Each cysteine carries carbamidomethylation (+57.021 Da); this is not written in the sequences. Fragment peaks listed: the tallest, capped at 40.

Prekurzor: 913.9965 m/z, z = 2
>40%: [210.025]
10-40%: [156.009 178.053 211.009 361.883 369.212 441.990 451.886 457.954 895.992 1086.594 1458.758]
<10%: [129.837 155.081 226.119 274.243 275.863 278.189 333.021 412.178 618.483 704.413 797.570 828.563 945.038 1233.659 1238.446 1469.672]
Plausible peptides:
* GPLTPQFPEGVPFTAIR - 90%
Theoretical neutral mass: 1825.9727 Da | Precursor mass error: +3.2 ppm | Matched intensity: 23% | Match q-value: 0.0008 | Order not fixed by the main ion series: G1-P2, L3-T4, P5-Q6, P8-V11, P12-R17
Explained peaks: 155.081 [b2+] | 369.212 [b4+] | 704.413 [y6+] | 1086.594 [y10+] | 1233.659 [y11+] | 1458.758 [y13+]

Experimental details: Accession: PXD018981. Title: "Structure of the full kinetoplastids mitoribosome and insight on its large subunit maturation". The study covers Leishmania tarentolae and Trypanosoma cruzi cruzi. The peptides result from digestion with trypsin. For these measurements the instrument was Q Exactive.